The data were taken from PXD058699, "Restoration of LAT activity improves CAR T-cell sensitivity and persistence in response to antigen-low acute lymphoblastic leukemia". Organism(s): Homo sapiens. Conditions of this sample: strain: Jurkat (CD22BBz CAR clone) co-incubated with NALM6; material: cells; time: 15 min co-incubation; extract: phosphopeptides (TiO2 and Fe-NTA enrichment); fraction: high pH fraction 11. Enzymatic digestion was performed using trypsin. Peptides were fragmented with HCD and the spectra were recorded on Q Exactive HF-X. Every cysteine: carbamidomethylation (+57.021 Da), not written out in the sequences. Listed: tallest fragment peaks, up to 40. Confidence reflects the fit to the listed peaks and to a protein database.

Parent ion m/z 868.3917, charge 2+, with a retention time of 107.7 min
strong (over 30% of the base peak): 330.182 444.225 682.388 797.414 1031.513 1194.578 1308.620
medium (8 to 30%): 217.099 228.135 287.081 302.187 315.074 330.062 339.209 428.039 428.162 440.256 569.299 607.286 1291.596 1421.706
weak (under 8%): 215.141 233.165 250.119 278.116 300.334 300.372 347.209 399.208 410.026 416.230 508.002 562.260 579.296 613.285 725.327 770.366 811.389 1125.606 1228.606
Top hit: S[Phospho]FLNYYADLETSAR[Label:13C(6)] - very strong
Theoretical neutral mass: 1734.7598 Da | Mass error: +5.2 ppm | Source protein: Amyloid beta precursor protein binding family B member 2 (APBB2, Q92870) | Residues: 160-173 | Species: Homo sapiens | Measured neutral mass: 1734.769 Da
Fragment matches:
ion	m/z
b2-H3PO4	217.099
LN internal	228.135
NY-CO internal	250.119
NY internal	278.116
a2	287.081
b2	315.074
b3-H3PO4	330.182
y3	339.209
y7^2+	399.208
b3	428.162
y4	440.256
b4-H3PO4	444.225
y5	569.299
b5-H3PO4	607.286
y6	682.388
y7	797.414
y9	1031.513
y10	1194.578
y11-NH3	1291.596
y11	1308.620
y12	1421.706